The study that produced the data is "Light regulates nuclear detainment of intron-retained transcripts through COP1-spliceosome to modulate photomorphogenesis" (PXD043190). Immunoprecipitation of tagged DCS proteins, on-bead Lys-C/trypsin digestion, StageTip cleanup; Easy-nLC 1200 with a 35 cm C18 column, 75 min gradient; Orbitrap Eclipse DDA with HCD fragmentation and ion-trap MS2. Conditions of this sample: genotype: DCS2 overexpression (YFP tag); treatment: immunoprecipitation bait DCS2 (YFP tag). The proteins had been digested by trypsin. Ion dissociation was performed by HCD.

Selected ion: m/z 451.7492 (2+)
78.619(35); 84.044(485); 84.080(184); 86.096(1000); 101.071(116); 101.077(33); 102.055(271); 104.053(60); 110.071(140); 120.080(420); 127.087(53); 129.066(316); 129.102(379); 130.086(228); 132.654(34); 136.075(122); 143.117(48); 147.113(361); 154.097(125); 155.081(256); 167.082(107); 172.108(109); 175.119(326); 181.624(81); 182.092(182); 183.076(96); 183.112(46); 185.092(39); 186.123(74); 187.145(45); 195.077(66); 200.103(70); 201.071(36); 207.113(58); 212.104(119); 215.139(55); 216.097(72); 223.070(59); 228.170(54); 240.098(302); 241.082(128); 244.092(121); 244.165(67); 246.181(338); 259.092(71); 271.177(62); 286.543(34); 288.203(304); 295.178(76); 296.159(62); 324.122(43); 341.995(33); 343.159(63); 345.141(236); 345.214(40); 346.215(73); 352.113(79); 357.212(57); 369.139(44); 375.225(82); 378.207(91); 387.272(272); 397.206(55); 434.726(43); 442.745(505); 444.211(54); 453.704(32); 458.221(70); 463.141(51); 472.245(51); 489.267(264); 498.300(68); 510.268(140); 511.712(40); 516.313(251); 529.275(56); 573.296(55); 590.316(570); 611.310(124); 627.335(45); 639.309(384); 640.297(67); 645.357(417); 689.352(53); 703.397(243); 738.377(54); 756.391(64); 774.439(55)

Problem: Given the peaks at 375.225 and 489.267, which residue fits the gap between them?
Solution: Observed difference: 114.042. Matching residue: asparagine (N). Residue mass: 114.043.

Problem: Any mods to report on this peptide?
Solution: The answer is no.

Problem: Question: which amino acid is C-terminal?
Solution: Lysine (K)

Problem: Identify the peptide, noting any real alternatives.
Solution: QALTNEVK (near certain)

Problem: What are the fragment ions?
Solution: 147.113 [y1], 246.181 [y2], 375.225 [y3], 489.267 [y4], 590.316 [y5], 703.397 [y6], 774.439 [y7], 200.103 [b2], 756.391 [b7], 129.102 [y1-H2O], 130.086 [y1-NH3], 228.170 [y2-H2O], 357.212 [y3-H2O], 472.245 [y4-NH3], 573.296 [y5-NH3], 182.092 [b2-H2O], 183.076 [b2-NH3], 295.178 [b3-H2O], 296.159 [b3-NH3], 397.206 [b4-NH3], 510.268 [b5-H2O], 639.309 [b6-H2O], 640.297 [b6-NH3], 738.377 [b7-H2O], 101.071 [a1], 172.108 [a2], 442.745 [precursor-H2O++], 187.145 [int(LT-CO)], 215.139 [int(LT)], 216.097 [int(TN)], 244.092 [int(NE)], 345.141 [int(TNE)], 444.211 [int(TNEV)], 84.044 [imm. E-H2O], 84.080 [imm. K-NH3], 86.096 [imm. L/I], 102.055 [imm. E]

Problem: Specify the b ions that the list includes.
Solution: b2 and b7.

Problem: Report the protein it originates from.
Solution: Small ribosomal subunit protein uS7y (RPS5B, P51427), residues 13 to 20.